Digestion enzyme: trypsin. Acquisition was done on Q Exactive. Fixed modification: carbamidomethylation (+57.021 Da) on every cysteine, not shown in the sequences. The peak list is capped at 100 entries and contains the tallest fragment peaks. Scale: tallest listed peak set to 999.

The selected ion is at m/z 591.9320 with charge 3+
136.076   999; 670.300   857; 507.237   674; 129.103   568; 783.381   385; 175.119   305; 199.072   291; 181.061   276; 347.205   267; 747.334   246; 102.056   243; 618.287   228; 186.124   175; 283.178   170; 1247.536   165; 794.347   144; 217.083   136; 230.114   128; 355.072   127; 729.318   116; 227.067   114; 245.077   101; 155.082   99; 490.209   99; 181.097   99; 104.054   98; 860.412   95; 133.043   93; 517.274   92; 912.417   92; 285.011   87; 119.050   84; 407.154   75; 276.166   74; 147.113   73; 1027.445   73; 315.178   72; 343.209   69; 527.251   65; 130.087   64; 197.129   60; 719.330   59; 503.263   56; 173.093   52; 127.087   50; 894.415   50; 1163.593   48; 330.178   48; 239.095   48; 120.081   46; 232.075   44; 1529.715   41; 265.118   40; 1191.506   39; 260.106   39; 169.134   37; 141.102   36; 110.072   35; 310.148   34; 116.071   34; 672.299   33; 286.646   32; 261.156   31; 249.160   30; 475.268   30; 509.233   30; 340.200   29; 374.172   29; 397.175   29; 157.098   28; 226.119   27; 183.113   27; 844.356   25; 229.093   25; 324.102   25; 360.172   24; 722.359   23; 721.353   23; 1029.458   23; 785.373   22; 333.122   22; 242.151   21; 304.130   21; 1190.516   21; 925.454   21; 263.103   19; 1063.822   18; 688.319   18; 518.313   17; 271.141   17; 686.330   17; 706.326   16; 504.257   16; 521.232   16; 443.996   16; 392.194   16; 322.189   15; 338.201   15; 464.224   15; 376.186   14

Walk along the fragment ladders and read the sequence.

Taking the precursor at m/z 591.9320 with its charge of 3+, we get a neutral mass of 1772.774 Da.

y fragments, read from the C-terminus, starting with one water and one proton (19.018):
y1 175.119: +156.101 = R
y2 276.166: +101.047 = T
y3 347.205: +71.039 = A
y4 507.237: +160.032 = C(+57.02)
y5 670.300: +163.063 = Y
y6 783.381: +113.081 = L/I
y7 912.417: +129.036 = E
y8 1027.445: +115.028 = D
y9 1190.516: +163.071 = Y
y10 1247.536: +57.020 = G
y ion 1529.715: +282.179 = a gap of unknown composition
End of the y ladder to MH+: 244.07 = possibly D + E (order not shown)

b ions read from the N-terminal end; the starting point is a proton (1.007):
b2 245.077: +244.070 = possibly D + E, or M(+15.99) + P (order not shown)
b ion 527.251: +282.174 = a gap of unknown composition
b ion 747.334: +220.083 = possibly G + Y (order not shown)

So far the sequence reads <gap 244.070><gap 282.174>GYDELYCATR, with masses in place of the unread parts. L stands for leucine or isoleucine, which have the same mass.

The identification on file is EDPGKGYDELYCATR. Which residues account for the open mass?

Gap 244.070 -> ED (244.070)
Gap 282.174 -> PGK (282.169)
Its calculated mass is 1772.768 Da, and the precursor gives 1772.774.

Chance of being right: 99%
Fragment ions: a1 (102.056); internal PG-CO (127.087); immonium C(cam) (133.043); immonium Y (136.076); internal PG (155.082); internal AT (173.093); y1 (175.119); internal GK (186.124); a2 (217.083); b2-H2O (227.067); internal CA (232.075); b2 (245.077); y2 (276.166); internal PGK (283.178); internal YC (324.102); y3-NH3 (330.178); internal CAT (333.122); internal PGKG (340.200); y3 (347.205); b7++ (374.172); y6++ (392.194); y4-NH3 (490.209); internal PGKGY (503.263); y4 (507.237); b5-H2O (509.233); b5 (527.251); internal PGKGYD (618.287); y5 (670.300); y11++ (688.319); b7-H2O (729.318); b7 (747.334); y6 (783.381); b8-H2O (844.356); y7-H2O (894.415); y7 (912.417); y8 (1027.445); y9 (1190.516); y10 (1247.536); y13 (1529.715)